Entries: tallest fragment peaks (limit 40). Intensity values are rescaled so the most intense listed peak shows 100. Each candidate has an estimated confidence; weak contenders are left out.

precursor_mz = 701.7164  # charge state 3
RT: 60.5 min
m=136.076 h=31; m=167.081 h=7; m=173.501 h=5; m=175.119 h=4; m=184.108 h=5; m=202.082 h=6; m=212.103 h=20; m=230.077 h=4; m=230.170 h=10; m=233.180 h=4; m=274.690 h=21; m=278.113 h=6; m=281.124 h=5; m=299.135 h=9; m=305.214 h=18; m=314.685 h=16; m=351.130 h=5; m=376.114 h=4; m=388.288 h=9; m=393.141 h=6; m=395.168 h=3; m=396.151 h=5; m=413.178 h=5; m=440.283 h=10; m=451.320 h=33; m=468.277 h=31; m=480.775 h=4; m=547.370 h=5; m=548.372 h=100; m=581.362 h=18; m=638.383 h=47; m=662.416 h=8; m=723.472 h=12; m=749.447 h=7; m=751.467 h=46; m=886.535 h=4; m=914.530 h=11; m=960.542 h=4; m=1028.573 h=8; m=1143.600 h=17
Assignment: [+304.2071]-YLGLYNDPNSNPK[+304.2071], probability 99%
Modifications: a TMTpro tag on the N-terminus and a TMTpro tag on K13 | Calculated monoisotopic mass: 2102.1293 Da | Explained intensity: 87% | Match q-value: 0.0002 | Measured neutral mass: 2102.127 Da
Labelled peaks: 136.076: immonium Y, 184.108: PN-CO internal, 202.082: NS internal, 212.103: PN internal, 230.077: ND internal, 274.690: y2^2, 278.113: YN internal, 281.124: PNS-H2O internal, 299.135: PNS internal, 305.214: intact tag, 393.141: YND internal, 413.178: PNSN internal, 440.283: a1, 451.320: y1, 468.277: b1, 480.775: y6^2, 548.372: y2, 581.362: b2, 638.383: b3, 662.416: y3, 723.472: a4, 749.447: y4, 751.467: b4, 886.535: a5, 914.530: b5, 960.542: y6, 1028.573: b6, 1143.600: b7

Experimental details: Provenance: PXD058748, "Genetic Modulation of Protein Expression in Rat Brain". Material from Rattus norvegicus was analysed. Recorded for this sample: material: whole brain. Proteins were cut into peptides with trypsin. Acquired on Orbitrap Fusion with HCD.